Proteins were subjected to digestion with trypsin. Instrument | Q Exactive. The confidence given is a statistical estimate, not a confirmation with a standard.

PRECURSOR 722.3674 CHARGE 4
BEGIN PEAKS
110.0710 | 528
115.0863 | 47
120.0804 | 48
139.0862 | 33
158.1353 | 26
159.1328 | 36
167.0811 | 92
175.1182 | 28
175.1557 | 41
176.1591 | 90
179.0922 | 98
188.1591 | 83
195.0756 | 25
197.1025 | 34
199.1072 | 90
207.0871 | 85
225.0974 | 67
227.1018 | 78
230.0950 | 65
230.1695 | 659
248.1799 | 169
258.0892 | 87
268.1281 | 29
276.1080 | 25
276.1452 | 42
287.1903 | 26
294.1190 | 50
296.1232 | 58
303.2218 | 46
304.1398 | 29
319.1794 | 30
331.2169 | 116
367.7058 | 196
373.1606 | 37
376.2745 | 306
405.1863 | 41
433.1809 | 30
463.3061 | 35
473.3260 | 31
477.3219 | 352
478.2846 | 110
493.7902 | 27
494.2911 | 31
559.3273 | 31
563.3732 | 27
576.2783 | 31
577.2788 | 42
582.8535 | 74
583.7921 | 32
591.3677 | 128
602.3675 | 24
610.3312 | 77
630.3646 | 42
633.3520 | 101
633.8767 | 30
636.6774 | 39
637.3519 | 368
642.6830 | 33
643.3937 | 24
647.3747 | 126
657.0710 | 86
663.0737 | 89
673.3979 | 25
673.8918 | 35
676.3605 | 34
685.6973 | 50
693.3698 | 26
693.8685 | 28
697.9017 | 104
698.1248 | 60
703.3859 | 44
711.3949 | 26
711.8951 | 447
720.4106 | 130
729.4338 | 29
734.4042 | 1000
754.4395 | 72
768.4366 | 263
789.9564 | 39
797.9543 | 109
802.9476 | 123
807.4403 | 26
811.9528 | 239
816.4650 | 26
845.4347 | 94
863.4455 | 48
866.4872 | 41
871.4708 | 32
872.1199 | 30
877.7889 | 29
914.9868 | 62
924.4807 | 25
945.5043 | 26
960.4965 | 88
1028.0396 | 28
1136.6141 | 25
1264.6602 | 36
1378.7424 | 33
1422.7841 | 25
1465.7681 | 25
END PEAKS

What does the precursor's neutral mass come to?
With 1.00728 as the proton mass, (m/z − 1.00728) × 4 = 2885.440 Da.

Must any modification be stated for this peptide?
Yes, modified as follows: a TMT 6/10/11-plex tag on the N-terminus, a TMT 6/10/11-plex tag on K6, phosphorylation on S12, carbamidomethylation on C16 and a TMT 6/10/11-plex tag on K18.

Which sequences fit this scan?
[+229.1629]-TFLESK[+229.1629]EELSHS[+79.9663]PEPC[+57.0215]TK[+229.1629]
Reliability: 90%
Other candidates: [+229.1629]-TFLESK[+229.1629]EELS[+79.9663]HSPEPC[+57.0215]TK[+229.1629] - 5%

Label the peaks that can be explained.
376.2745 [y1], 477.3219 [y2], 637.3519 [y3], 319.1794 [y3++], 734.4042 [y4], 367.7058 [y4++], 863.4455 [y5], 960.4965 [y6], 331.2169 [b1], 478.2846 [b2], 591.3677 [b3], 720.4106 [b4], 807.4403 [b5], 582.8535 [b6++], 647.3747 [b7++], 1422.7841 [b8], 711.8951 [b8++], 768.4366 [b9++], 811.9528 [b10++], 845.4347 [y5-H2O], 583.7921 [y8-H3PO4++], 703.3859 [b8-NH3++], 802.9476 [b10-H2O++], 871.4708 [b11-H2O++], 914.9868 [b12-H3PO4++], 1028.0396 [b14-H3PO4++], 303.2218 [a1], 563.3732 [a3], 197.1025 [internal SH-CO], 199.1072 [internal PE-CO], 207.0871 [internal SH-H2O], 225.0974 [internal SH], 227.1018 [internal PE], 230.0950 [internal PC[+57.0215]-CO], 258.0892 [internal PC[+57.0215]], 729.4338 [internal K[+229.1629]EEL], 110.0710 [H immonium], 120.0804 [F immonium], 230.1695 [cleaved tag]

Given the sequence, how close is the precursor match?
By calculation the m/z is 722.3695, which means an error of -3.0 ppm.

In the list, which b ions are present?
b1, b2, b3, b4, b5, b6, b7, b8, b9 and b10.

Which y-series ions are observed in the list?
y1, y2, y3, y4, y5 and y6.

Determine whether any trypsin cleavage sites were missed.
1, after K6.